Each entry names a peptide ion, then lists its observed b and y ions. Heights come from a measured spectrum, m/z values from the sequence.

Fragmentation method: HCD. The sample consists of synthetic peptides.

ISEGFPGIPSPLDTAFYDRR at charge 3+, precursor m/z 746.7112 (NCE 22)
166.114	1	y2^2
175.119	1	y1
201.123	3	b2
330.166	1	b3
331.220	1	y2
387.187	3	b4
464.735	1	y7^2
534.256	16	b5
627.317	1	y10^2
631.309	1	b6
670.833	1	y11^2
688.330	1	b7
719.360	22	y12^2
775.902	2	y13^2
801.414	3	b8
804.412	5	y14^2
852.939	100	y15^2
926.473	2	y16^2
928.464	1	y7
954.984	6	y17^2
1019.505	3	y18^2
1063.021	2	y19^2

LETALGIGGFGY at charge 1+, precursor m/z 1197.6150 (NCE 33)
182.081	12	y1
239.103	44	y2
243.134	63	b2
344.182	61	b3
386.171	39	y3
415.219	75	b4
443.193	10	y4
500.214	38	y5
528.303	19	b5
585.324	100	b6
613.298	28	y6
670.320	38	y7
698.408	18	b7
755.430	5	b8
783.404	28	y8
812.451	9	b9
854.441	4	y9
959.520	5	b10

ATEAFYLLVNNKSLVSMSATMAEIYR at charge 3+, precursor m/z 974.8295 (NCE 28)
173.092	13	b2
175.119	26	y1
302.135	18	b3
338.182	22	y2
373.172	23	b4
442.221	3	y7^2
451.266	17	y3
520.240	19	b5
580.309	32	y4
651.346	55	y5
683.304	13	b6
726.380	11	b13^2
782.387	46	y6
782.922	4	b14^2
796.388	21	b7
883.434	82	y7
909.472	14	b8
954.471	56	y8
957.974	10	y17^2
1007.508	8	y18^2
1041.503	100	y9
1064.050	12	y19^2
1120.593	15	y20^2
1122.583	3	b10
1172.544	29	y10
1202.124	9	y21^2
1236.611	4	b23^2
1236.626	4	b11
1259.576	72	y11
1275.658	7	y22^2
1358.644	21	y12
1375.698	4	y24^2
1451.753	10	b13
1558.760	9	y14
1564.837	12	b14
1663.905	4	b15

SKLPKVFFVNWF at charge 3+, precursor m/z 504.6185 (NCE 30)
166.086	100	y1
216.134	34	b2
327.221	2	b6^2
329.218	26	b3
352.166	8	y2
426.271	2	b4
474.289	5	b8^2
523.823	4	b9^2
554.366	2	b5
580.845	12	b10^2
653.434	4	b6
673.885	4	b11^2
800.503	4	b7
947.571	10	b8
1046.640	7	b9
1160.683	19	b10

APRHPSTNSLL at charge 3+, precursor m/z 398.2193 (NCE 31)
132.102	64	y1
169.097	2	b2
231.632	4	b4^2
245.186	2	y2
323.675	27	b6^2
325.198	24	b3
374.198	14	b7^2
431.220	60	b8^2
462.257	100	b4
474.736	45	b9^2
531.278	3	b10^2
559.310	4	b5
646.342	10	b6
747.390	6	b7
861.433	7	b8
948.465	6	b9

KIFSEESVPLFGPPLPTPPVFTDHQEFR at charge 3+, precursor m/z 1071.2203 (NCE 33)
175.119	12	y1
226.119	3	y3^2
242.186	8	b2
322.187	12	y2
389.255	6	b3
476.287	2	b4
540.249	5	y8^2
579.289	4	y4
605.329	3	b5
638.309	15	y10^2
686.836	100	y11^2
716.347	49	y5
734.372	6	b6
785.886	4	y13^2
821.404	3	b7
831.374	4	y6
842.428	4	y14^2
920.472	25	b8
932.422	9	y7
939.481	20	y16^2
1017.525	3	b9
1017.551	3	b19^2
1079.490	10	y8
1130.609	6	b10
1146.594	7	y20^2
1178.559	5	y9
1275.612	19	y10
1334.699	12	b12
1372.664	31	y11
1473.712	4	y12
1570.765	28	y13
1780.902	4	y15

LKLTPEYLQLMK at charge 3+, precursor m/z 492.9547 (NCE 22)
147.113	32	y1
242.186	6	b2
278.153	19	y2
316.694	21	y5^2
341.710	51	b6^2
391.237	26	y3
398.225	39	y6^2
423.242	12	b7^2
456.318	20	b4
479.784	7	b8^2
511.273	59	y8^2
519.296	73	y4
543.813	12	b9^2
632.380	100	y5
682.413	81	b6
795.443	97	y6
845.477	59	b7
924.486	8	y7

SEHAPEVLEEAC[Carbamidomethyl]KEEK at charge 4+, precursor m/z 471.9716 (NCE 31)
147.113	67	y1
213.093	7	b4^2
217.082	12	b2
261.619	7	b5^2
276.155	23	y2
326.140	17	b6^2
347.165	5	y5^2
354.141	38	b3
375.674	5	b7^2
379.182	9	y9^3
382.684	12	y6^2
405.198	9	y3
425.178	83	b4
447.205	25	y7^2
487.569	4	y12^3
511.727	61	y8^2
522.231	7	b5
533.293	16	y4
568.269	100	y9^2
580.258	4	b15^3
617.803	19	y10^2
651.273	76	b6
682.324	8	y11^2
693.324	17	y5
750.342	33	b7
764.361	33	y6
766.369	5	y13^2
893.403	31	y7
1022.446	18	y8

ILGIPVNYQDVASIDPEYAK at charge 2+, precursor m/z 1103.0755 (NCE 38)
147.113	10	y1
218.150	10	y2
227.175	60	b2
284.197	98	b3
381.213	25	y3
397.281	1	b4
510.256	5	y4
607.309	100	y5
722.336	13	y6
835.420	3	y7
922.452	10	y8
993.489	12	y9
1092.557	5	y10
1207.584	4	y11
1335.643	2	y12
1498.706	1	y13
1612.749	1	y14

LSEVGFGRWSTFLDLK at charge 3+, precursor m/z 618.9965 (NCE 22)
147.113	4	y1
201.123	31	b2
260.197	7	y2
330.166	17	b3
423.727	4	b8^2
429.234	5	b4
583.322	7	y9^2
611.833	23	y10^2
685.367	10	y11^2
713.878	100	y12^2
763.412	25	y13^2
823.456	8	y7
827.933	51	y14^2